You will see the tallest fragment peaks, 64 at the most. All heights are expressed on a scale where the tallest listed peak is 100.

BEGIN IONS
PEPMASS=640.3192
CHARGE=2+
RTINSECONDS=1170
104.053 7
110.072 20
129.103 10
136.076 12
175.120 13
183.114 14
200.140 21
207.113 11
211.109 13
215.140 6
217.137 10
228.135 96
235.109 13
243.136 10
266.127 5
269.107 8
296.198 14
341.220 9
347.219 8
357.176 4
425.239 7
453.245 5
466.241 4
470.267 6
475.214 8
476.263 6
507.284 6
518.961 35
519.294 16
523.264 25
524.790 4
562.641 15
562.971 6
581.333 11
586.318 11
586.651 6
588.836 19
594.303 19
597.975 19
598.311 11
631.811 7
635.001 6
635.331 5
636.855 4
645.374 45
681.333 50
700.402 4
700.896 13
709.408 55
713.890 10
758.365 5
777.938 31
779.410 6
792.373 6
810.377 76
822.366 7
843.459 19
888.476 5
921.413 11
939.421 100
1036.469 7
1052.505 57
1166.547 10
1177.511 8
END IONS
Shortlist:
1. LNIEESAGYQR	99%
Theoretical neutral mass: 1278.6204 Da; Error: +2.7 ppm; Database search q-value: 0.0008
Fragment ions:
136.08	imm(Y)
175.12	y1
200.14	a2
211.11	b2-NH3
215.14	int(IE-CO)
228.14	b2
243.14	int(IE)
341.22	b3
357.18	int(NIE)
466.24	y3
470.27	b4
523.26	y4
594.30	y5
631.81	parent-NH3^2
681.33	y6
792.37	y7-H2O
810.38	y7
921.41	y8-H2O
939.42	y8
1052.51	y9
1166.55	y10

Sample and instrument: Sample organism: Desulfofundulus sp. TPOSR. The sample: strain: TPOSR (DSM 110707); genome: GCF_011393055.1; material: cells; treatment: lactate (20 mM) as electron donor; time: mid-exponential phase. Proteins were cut into peptides with trypsin. Mass spectrometer Orbitrap Exploris 480, fragmentation HCD.